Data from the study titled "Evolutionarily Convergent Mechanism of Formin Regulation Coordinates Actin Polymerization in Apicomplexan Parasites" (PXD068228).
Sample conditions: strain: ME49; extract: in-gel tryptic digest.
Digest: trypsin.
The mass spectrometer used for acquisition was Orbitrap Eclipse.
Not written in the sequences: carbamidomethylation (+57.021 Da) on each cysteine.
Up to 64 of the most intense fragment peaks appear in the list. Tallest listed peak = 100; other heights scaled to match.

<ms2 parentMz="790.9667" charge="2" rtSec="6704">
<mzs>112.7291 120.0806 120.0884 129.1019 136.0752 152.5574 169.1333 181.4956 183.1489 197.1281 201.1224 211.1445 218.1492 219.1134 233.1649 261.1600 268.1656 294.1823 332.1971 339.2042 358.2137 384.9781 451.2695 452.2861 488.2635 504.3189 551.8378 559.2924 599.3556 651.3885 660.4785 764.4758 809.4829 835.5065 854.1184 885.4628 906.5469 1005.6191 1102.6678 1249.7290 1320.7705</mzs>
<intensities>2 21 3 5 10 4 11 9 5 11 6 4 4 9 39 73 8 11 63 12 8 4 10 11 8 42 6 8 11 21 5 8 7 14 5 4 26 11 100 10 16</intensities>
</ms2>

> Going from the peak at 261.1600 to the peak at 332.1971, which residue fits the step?
Difference 71.0371, in line with alanine (A) (residue mass 71.0371).

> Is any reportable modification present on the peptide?
Modifications to report: none.

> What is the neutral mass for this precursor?
Result 1579.919 Da; calc: (m/z − 1.00728) × 2.

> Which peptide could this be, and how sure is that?
LFAFPVAALFPIFK
P(correct): 99%

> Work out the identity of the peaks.
immonium F 120.0806
y1-H2O 129.1019
internal PV-CO 169.1333
internal PI-CO 183.1489
internal PV 197.1281
internal PI 211.1445
internal FA 219.1134
a2 233.1649
b2 261.1600
internal PVA 268.1656
y2 294.1823
b3 332.1971
internal PVAA 339.2042
internal LFP 358.2137
internal PVAAL 452.2861
y4 504.3189
y10^2 551.8378
internal PVAALF 599.3556
y5 651.3885
y6 764.4758
y7 835.5065
y8 906.5469
y9 1005.6191
y10 1102.6678
y11 1249.7290
y12 1320.7705